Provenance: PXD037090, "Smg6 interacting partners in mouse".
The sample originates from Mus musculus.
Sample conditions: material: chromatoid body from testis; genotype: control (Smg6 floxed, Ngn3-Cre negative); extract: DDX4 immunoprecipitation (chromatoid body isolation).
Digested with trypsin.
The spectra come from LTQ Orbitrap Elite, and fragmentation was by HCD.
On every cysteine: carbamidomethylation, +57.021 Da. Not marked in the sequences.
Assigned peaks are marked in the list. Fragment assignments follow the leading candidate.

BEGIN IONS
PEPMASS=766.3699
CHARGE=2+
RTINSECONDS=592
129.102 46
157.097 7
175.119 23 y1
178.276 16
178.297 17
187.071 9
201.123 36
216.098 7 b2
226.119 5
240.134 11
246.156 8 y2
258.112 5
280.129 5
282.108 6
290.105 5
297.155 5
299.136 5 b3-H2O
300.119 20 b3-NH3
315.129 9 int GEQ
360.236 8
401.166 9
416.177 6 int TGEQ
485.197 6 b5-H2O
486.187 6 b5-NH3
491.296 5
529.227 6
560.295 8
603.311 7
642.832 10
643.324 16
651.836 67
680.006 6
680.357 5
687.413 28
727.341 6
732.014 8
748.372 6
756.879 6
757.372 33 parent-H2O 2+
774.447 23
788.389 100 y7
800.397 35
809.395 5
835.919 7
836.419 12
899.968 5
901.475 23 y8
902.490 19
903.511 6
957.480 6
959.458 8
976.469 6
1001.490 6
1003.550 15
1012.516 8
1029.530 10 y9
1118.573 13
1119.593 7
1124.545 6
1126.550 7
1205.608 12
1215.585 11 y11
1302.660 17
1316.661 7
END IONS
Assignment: QSTGEQLPSTQEAR (confidence 99%)
Modified residues: none | Chemical formula: C61H102N20O26 | Theoretical neutral mass: 1530.7274 Da | Mass error: -1.4 ppm | Explained intensity: 31% | Bond coverage: 7 of 13 | Protein's organism: Mus musculus | Measured neutral mass: 1530.725 Da